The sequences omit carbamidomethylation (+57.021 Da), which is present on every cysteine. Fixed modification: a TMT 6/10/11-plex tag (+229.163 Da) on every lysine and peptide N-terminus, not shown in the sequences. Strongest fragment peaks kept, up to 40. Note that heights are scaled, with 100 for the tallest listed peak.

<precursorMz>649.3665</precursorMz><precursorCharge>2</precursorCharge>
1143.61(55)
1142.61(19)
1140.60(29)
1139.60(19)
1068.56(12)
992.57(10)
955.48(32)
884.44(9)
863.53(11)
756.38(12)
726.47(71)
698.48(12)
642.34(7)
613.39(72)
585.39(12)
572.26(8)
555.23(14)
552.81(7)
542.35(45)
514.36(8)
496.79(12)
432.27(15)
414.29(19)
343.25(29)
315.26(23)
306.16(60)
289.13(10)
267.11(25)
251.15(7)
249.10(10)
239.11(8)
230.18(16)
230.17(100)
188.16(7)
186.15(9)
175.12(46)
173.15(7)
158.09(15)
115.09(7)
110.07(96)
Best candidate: LAQALHEMR (confidence 99%)
Elemental formula: C53[13C]4H97N16[15N]O15S; Error: +0.7 ppm; Explained intensity: 80%; Backbone bonds with an ion: 8 of 8; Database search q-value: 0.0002; Source protein: Lamin-B1 (LMNB1, P20700); Position in protein: 242-250; Species: Homo sapiens; Stretches of unproven order: none
Peak assignments: 175.12 y(1), 306.16 y(2), 572.26 y(4), 756.38 y(6), 884.44 y(7), 955.48 y(8), 343.25 b(1), 414.29 b(2), 542.35 b(3), 613.39 b(4), 726.47 b(5), 863.53 b(6), 432.27 b(6)++, 992.57 b(7), 496.79 b(7)++, 158.09 y(1)-NH3, 289.13 y(2)-NH3, 555.23 y(4)-NH3, 315.26 a(1), 514.36 a(3), 585.39 a(4), 698.48 a(5), 239.11 internal-HE-CO, 249.10 internal-HE-H2O, 251.15 internal-LH, 267.11 internal-HE, 110.07 imm(H), 230.17 whole tag

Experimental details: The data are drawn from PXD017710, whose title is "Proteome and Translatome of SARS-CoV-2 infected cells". Sampled organism(s): Homo sapiens. Experimental condition: run type: fraction series; material: cells; fraction: 5. The protease here was trypsin. Spectra were recorded on Q Exactive HF using HCD fragmentation.